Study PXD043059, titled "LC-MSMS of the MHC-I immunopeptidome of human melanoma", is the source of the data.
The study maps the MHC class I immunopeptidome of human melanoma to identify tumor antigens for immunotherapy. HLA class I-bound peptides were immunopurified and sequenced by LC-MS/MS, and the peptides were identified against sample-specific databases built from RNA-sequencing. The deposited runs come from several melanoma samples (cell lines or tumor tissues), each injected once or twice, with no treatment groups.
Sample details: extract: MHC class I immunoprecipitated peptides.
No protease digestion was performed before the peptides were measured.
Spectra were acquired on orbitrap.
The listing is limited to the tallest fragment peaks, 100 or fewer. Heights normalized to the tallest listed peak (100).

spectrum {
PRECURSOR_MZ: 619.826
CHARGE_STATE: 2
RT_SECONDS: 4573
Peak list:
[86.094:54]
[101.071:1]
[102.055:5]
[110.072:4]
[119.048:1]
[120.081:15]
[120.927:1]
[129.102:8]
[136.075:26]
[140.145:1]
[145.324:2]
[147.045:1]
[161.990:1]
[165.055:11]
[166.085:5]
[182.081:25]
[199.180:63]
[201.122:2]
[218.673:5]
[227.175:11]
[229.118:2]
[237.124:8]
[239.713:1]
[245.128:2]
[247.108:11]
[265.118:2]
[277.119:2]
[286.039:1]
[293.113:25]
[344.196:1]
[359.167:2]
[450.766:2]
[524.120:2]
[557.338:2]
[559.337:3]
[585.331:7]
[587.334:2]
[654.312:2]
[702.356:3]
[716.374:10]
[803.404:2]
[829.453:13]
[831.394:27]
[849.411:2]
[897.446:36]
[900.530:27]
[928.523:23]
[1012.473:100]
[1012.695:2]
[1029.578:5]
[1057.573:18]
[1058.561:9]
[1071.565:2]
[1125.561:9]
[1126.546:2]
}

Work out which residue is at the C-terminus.
Tyrosine, Y.

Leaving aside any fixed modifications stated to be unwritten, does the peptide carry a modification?
No, nothing to report.

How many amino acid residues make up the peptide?
Length: 10 residues.

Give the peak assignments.
182.081 y1 | 654.312 y5 | 897.446 y7 | 1012.473 y8 | 1125.561 y9 | 227.175 b2 | 585.331 b5 | 829.453 b7 | 928.523 b8 | 1057.573 b9 | 293.113 y2-H2O | 199.180 a2 | 557.338 a5 | 900.530 a8 | 1029.578 a9 | 201.122 int(ID-CO) | 229.118 int(ID) | 245.128 int(PF) | 344.196 int(PFV) | 359.167 int(DSR) | 86.094 imm. L/I | 102.055 imm. E | 120.081 imm. F | 136.075 imm. Y

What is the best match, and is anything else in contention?
LIDSRPFVEY (prob. 0.99)